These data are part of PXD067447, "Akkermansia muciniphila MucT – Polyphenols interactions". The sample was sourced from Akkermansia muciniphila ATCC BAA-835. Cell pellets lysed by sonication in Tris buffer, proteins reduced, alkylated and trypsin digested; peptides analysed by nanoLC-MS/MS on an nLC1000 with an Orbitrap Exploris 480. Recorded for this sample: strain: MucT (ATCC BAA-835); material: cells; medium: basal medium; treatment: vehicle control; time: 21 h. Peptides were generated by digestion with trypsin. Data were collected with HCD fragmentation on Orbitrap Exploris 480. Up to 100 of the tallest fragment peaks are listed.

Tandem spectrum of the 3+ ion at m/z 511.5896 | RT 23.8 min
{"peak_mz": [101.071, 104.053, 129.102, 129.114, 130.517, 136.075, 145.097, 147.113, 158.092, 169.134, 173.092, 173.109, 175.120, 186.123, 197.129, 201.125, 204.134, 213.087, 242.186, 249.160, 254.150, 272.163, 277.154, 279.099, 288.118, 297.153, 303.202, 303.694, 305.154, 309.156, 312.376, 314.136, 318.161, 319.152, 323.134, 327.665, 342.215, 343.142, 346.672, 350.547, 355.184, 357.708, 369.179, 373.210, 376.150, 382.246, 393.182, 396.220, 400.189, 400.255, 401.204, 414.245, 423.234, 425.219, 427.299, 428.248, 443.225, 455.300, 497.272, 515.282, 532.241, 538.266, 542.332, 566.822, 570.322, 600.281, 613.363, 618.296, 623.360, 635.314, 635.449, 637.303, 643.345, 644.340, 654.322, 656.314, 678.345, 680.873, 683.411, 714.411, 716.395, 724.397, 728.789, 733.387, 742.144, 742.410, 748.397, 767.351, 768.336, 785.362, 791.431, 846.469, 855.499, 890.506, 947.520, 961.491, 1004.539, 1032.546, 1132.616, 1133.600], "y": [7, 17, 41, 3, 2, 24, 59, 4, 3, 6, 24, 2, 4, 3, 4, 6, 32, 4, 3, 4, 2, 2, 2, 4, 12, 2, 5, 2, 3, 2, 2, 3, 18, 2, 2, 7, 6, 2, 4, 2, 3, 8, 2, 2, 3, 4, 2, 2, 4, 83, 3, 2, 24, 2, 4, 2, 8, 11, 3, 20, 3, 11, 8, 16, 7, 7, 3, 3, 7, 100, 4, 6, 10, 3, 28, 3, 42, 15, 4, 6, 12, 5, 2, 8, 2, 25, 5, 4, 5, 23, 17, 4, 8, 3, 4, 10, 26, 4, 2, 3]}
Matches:
- NAKEPNMLPDTFR: very strong
Modified residues: none
Molecular formula: C66H105N19O21S
Theoretical neutral mass: 1531.7453 Da
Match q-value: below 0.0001
Source protein: Prepilin-type N-terminal cleavage/methylation domain-containing protein (Amuc_0563, B2UPC3)
Organism: Akkermansia muciniphila
Measured neutral mass: 1531.747 Da
Explained peaks: 104.053 -> immonium M; 129.114 -> immonium R; 158.092 -> a2+; 175.120 -> y1+; 297.153 -> b3-NH3+; 309.156 -> y5-H2O++; 314.136 -> int PDT; 318.161 -> y5++; 319.152 -> b6-NH3++; 327.665 -> b6++; 343.142 -> int PNM; 393.182 -> b7++; 423.234 -> y3+; 425.219 -> b4-H2O+; 443.225 -> b4+; 538.266 -> y4+; 618.296 -> y5-NH3+; 635.314 -> y5+; 637.303 -> b6-NH3+; 654.322 -> b6+; 748.397 -> y6+; 767.351 -> b7-H2O+; 768.336 -> b7-NH3+; 785.362 -> b7+
Probable second peptide in the scan: TADLKGGVLYDPVGK [z=3] - 147.113 -> y1+; 173.092 -> b2+; 204.134 -> y2+; 288.118 -> b3+; 303.202 -> y3+; 400.255 -> y4+; 401.204 -> b4+; 515.282 -> y5+; 643.345 -> b7+; 678.345 -> y6+; 742.410 -> b8+; 791.431 -> y7+; 855.499 -> b9+; 947.520 -> y9+; 1004.539 -> y10+